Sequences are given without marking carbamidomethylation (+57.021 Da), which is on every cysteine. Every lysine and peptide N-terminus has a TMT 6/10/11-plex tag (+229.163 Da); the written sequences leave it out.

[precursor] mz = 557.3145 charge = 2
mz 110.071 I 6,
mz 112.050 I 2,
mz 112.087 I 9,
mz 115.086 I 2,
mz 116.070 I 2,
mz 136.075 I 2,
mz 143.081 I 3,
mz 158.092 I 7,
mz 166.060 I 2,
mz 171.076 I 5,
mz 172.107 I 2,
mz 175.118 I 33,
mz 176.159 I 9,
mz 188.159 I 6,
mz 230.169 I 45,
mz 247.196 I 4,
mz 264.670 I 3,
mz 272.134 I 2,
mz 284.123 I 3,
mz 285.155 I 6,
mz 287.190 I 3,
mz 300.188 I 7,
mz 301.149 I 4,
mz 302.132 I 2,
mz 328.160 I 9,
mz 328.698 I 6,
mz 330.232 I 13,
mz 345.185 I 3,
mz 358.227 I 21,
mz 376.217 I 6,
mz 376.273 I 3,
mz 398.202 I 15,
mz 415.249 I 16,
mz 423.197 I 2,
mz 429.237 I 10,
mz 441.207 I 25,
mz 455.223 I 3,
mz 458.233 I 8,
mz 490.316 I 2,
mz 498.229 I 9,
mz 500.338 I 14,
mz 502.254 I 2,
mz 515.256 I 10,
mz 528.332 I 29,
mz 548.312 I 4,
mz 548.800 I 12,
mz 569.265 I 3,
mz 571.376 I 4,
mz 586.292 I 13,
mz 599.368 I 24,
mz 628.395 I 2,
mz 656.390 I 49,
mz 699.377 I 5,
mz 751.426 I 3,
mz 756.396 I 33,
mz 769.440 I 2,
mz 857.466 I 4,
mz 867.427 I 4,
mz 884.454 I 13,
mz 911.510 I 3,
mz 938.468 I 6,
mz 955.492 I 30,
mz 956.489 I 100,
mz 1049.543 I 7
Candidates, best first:
#1 QGLAGP(+15.99)P(+15.99)GR [75%]
Identified fragments: 112.09 immonium R-NH3, 143.08 internal GP(+15.99)-CO, 158.09 y1-NH3, 171.08 internal GP(+15.99), 175.12 y1, 230.17 intact tag, 284.12 internal GP(+15.99)P(+15.99), 328.16 y3-NH3, 330.23 a1, 345.19 y3, 358.23 b1, 415.25 b2, 441.21 y4-NH3, 458.23 y4, 498.23 y5-NH3, 500.34 a3, 515.26 y5, 528.33 b3, 548.31 precursor-H2O++, 548.80 precursor-NH3++, 569.27 y6-NH3, 571.38 a4, 586.29 y6, 599.37 b4, 628.40 a5, 656.39 b5, 699.38 y7, 751.43 b6-H2O, 756.40 y8, 769.44 b6

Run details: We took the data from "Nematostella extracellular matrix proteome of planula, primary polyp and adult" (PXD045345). The biological source of the sample is Nematostella vectensis. Sample conditions: material: decellularized mesoglea (extracellular matrix). Peptides were generated by digestion with trypsin. Measurements were performed with Q Exactive as the instrument.